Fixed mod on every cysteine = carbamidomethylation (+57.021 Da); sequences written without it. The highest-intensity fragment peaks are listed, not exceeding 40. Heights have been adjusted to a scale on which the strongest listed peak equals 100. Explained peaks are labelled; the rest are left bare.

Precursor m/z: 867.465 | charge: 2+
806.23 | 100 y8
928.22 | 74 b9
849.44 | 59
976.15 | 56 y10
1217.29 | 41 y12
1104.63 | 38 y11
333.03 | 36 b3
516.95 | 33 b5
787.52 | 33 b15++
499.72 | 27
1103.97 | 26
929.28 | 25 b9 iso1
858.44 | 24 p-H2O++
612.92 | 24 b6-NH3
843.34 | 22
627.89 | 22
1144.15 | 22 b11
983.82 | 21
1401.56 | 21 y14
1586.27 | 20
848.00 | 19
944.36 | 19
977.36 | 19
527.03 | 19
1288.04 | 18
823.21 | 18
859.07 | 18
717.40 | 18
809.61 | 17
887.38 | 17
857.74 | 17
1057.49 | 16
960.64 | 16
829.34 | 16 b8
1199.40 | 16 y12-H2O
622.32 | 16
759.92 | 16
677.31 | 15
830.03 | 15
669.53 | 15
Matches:
1. NFALAIKAVSEKDGEAA: 98%
Monoisotopic mass: 1732.8996 Da | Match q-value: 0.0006 | From protein: Large ribosomal subunit protein uL10 (rplJ, A0A2T5IJD6) | Residues: 150-166 | Measured neutral mass: 1732.915 Da | Order not fixed by the main ion series: N1-A3, L4-A5, S10-E11, K12-E15

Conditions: Derived from Trichococcus patagoniensis. Conditions of this sample: strain: DSM 18806T; material: cells; treatment: growth at 30 °C; extract: French press lysate, in-gel tryptic digest; fraction: gel slice d. Cleavage enzyme: trypsin. Tandem mass spectra were obtained on LTQ Orbitrap by means of CID fragmentation. Fragment masses are of low resolution, good to about 0.5 m/z.